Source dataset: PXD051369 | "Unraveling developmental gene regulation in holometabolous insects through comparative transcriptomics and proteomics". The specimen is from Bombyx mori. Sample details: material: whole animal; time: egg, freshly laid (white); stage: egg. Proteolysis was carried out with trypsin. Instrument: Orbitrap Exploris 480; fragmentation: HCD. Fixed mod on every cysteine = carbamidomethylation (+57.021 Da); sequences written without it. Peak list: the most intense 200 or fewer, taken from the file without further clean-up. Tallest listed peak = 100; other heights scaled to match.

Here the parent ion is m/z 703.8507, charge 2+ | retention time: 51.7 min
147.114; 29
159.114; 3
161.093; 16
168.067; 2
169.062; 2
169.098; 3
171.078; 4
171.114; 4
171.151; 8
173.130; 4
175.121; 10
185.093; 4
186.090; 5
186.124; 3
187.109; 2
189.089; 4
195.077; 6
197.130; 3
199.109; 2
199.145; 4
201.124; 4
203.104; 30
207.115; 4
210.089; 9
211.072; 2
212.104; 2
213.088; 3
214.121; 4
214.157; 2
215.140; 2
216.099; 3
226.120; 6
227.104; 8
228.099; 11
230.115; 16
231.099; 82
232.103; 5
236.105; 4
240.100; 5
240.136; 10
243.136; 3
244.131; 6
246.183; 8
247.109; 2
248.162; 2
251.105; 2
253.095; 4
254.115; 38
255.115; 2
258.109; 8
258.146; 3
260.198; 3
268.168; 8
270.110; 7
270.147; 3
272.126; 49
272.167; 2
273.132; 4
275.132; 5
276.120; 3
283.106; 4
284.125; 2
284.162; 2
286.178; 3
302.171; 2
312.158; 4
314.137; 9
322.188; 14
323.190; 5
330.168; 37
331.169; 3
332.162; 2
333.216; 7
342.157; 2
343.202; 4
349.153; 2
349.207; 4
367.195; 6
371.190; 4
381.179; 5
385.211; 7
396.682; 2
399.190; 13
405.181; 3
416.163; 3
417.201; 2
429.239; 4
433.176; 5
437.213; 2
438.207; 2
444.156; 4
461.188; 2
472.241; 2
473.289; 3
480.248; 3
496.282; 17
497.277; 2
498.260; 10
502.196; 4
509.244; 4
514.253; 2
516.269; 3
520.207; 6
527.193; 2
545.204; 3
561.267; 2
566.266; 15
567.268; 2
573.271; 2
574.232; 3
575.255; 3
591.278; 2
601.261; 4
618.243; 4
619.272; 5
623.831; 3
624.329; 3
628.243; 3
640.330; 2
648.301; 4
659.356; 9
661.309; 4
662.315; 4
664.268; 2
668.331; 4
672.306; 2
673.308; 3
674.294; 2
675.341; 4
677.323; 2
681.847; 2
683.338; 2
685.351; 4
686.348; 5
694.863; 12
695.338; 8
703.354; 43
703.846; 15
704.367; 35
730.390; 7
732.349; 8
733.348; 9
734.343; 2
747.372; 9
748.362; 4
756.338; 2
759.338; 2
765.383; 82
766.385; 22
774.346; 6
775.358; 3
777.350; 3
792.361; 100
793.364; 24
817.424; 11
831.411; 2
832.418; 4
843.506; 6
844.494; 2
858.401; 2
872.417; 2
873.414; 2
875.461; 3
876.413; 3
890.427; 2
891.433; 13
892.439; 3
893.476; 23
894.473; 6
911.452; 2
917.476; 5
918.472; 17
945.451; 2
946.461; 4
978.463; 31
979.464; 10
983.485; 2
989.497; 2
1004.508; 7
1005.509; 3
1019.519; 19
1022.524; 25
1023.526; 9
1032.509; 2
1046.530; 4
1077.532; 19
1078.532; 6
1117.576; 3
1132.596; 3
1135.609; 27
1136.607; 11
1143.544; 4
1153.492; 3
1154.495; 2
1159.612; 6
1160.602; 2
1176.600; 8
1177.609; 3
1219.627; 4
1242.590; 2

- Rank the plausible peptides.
  TEVVSVPEGCTTK
Posterior probability: 99%

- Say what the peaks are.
  147.11 y1, 203.10 a2, 213.09 b2-H2O, 231.10 b2, 232.10 b2 iso1, 248.16 y2, 268.17 VVS-H2O internal, 284.13 PEG internal, 284.16 SVP internal, 286.18 VVS internal, 302.17 a3, 312.16 b3-H2O, 330.17 b3, 331.17 b3 iso1, 349.21 y3, 396.68 y7 2+, 429.24 b4, 437.21 y8-H2O 2+, 444.16 PEGC internal, 498.26 b5-H2O, 509.24 y4, 516.27 b5, 545.20 PEGCT internal, 566.27 y5, 567.27 y5 iso1, 695.34 precursor-NH3 2+, 703.85 precursor 2+, 774.35 y7-H2O, 792.36 y7, 793.36 y7 iso1, 891.43 y8, 892.44 y8 iso1, 978.46 y9, 979.46 y9 iso1, 1077.53 y10, 1078.53 y10 iso1, 1176.60 y11, 1177.61 y11 iso1

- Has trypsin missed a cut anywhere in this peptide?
  Count: 0.

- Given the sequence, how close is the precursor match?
  The theoretical value, m/z 703.8452, yields a relative error of +7.8 ppm.

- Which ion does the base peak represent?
  The peak at m/z 792.361 is the ion y7, which here means the last 7 residues (PEGCTTK), charge 1+.

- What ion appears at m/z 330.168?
  m/z 330.168 is identified as b3, representing the first 3 residues (TEV), charge 1+.